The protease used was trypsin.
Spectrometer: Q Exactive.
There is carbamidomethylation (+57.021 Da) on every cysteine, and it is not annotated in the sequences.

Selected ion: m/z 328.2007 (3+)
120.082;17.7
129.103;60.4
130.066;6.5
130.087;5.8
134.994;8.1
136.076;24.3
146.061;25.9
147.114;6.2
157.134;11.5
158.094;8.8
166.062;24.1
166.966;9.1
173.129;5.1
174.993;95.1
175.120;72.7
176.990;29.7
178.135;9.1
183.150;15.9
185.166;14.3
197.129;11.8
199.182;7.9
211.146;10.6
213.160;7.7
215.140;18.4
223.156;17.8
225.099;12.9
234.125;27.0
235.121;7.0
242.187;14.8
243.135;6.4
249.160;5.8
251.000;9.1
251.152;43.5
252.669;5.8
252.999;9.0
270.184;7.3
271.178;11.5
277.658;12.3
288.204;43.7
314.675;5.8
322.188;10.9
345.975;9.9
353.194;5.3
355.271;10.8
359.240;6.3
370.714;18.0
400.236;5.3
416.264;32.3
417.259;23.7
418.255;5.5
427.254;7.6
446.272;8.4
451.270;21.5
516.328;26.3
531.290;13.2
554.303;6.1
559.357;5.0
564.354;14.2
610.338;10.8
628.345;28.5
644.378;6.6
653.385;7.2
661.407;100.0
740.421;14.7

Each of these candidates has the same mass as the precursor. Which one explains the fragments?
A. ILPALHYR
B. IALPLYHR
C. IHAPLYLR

IHAPLYLR, choice C.

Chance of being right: 0.99
Peak annotations: 136.08 = immonium Y, 158.09 = y1-NH3+, 175.12 = y1+, 223.16 = a2+, 251.15 = b2+, 271.18 = y2-NH3+, 288.20 = y2+, 322.19 = b3+, 451.27 = y3+, 564.35 = y4+, 644.38 = y5-NH3+, 661.41 = y5+